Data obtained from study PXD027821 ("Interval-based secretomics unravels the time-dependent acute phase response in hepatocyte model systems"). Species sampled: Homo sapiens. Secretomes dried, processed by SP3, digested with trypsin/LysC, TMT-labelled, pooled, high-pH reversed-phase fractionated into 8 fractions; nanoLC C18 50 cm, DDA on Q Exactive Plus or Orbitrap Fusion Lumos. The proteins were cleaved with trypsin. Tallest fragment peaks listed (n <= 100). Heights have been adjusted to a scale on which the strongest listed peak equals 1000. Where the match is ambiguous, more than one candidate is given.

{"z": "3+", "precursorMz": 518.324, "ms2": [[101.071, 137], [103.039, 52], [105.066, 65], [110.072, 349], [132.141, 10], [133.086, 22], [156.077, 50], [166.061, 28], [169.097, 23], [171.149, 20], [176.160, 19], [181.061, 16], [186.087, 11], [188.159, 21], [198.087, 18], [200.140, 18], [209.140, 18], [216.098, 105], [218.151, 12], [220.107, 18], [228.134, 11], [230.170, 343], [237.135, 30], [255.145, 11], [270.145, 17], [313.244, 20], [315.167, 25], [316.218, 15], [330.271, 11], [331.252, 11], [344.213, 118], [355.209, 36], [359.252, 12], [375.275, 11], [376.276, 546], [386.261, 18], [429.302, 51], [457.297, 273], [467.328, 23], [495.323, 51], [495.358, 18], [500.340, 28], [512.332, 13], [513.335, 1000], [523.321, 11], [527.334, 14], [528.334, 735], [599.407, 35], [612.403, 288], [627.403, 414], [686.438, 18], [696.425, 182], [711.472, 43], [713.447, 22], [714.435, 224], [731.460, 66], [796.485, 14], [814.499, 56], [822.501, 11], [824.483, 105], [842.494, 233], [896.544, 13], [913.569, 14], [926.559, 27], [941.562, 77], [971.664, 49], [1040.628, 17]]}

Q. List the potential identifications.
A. {"[+229.1629]-NLAVSQVVHK[+229.1629]": "almost certain, 99%"}

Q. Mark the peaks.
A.
101.071 → immonium Q
110.072 → immonium H
198.087 → int. SQ-18
200.140 → int. QV-28
209.140 → int. VH-28
216.098 → int. SQ
228.134 → int. QV
230.170 → tag ion
237.135 → int. VH
315.167 → int. VSQ
316.218 → a1
344.213 → b1
359.252 → y1-17
376.276 → y1
429.302 → a2
457.297 → b2
495.323 → y2-18
500.340 → a3
513.335 → y2
528.334 → b3
599.407 → a4
612.403 → y3
627.403 → b4
686.438 → a5
696.425 → b5-18
711.472 → y4
714.435 → b5
814.499 → a6
822.501 → y5-17
824.483 → b6-18
842.494 → b6
913.569 → a7
926.559 → y6
941.562 → b7
1040.628 → b8